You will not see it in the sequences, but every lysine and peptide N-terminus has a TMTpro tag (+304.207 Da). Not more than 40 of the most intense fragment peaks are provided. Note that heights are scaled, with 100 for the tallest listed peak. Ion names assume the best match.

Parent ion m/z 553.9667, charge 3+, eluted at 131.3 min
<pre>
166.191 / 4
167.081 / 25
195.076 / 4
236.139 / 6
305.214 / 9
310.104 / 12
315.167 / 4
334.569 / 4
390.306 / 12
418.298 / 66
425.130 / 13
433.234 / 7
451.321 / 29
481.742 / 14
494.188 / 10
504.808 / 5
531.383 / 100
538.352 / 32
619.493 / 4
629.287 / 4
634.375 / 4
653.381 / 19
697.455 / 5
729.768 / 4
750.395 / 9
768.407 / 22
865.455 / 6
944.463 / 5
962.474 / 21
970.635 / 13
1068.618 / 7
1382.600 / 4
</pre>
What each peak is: 305.214 [intact tag] | 390.306 [a1] | 418.298 [b1] | 433.234 [y5^2] | 451.321 [y1] | 531.383 [b2] | 538.352 [y2] | 653.381 [y3] | 697.455 [b4-98] | 750.395 [y4-18] | 768.407 [y4] | 865.455 [y5]
Top candidate: IIPS[+79.9663]PDDSK, 99%
Mods: phosphorylation on S4 | Monoisotopic mass: 1658.8777 Da | Precursor error: +0.3 ppm | Intensity explained: 65% | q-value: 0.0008 | Source protein: Phosphatidylinositide phosphatase SAC2 (INPP5F, Q9Y2H2) | Protein's organism: Homo sapiens | Neutral mass: 1658.878 Da | Residues whose order the peaks leave open: P3-S4

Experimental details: Sample species: Homo sapiens. The peptides result from digestion with trypsin. Fragmentation was carried out by HCD, with Orbitrap Ascend as the instrument.